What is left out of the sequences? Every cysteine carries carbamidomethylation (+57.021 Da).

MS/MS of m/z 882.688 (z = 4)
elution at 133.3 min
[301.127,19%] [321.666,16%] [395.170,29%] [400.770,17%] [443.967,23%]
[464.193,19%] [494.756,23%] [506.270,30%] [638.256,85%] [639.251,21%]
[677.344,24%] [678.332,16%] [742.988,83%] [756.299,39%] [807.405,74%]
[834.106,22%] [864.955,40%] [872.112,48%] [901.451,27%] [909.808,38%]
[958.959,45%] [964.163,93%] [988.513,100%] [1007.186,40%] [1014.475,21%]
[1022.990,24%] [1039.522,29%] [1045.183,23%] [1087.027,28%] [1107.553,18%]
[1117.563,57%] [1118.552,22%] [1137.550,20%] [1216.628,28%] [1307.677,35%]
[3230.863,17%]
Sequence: [Gln->pyro-Glu]-QPWNEYINLLTKQDSTPYHVEPQEKPAYR
Probability correct: 99%
Modified residues: cyclisation to pyroglutamate on the N-terminus
Elemental formula: C161H235N41O49
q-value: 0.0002
Measured neutral mass: 3526.723 Da
Peak identities: 301.13 (WN internal), 395.17 (b3), 494.76 (y8++), 506.27 (y4), 638.26 (b5), 677.34 (y11++), 807.41 (y13++), 834.11 (y21+++), 872.11 (y22+++), 901.45 (y15++), 909.81 (y23+++), 958.96 (y16++), 964.16 (y24+++), 988.51 (y8), 1007.19 (y25+++), 1014.48 (y17-NH3++), 1022.99 (y17++), 1045.18 (y26+++), 1087.03 (y18++), 1117.56 (y9), 1118.55 (b28+++), 1137.55 (y19++), 1216.63 (y10), 1307.68 (y22++)

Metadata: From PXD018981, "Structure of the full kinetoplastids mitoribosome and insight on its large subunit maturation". Species in the dataset: Leishmania tarentolae and Trypanosoma cruzi cruzi. The sample was digested using trypsin. The peptides were measured on Q Exactive.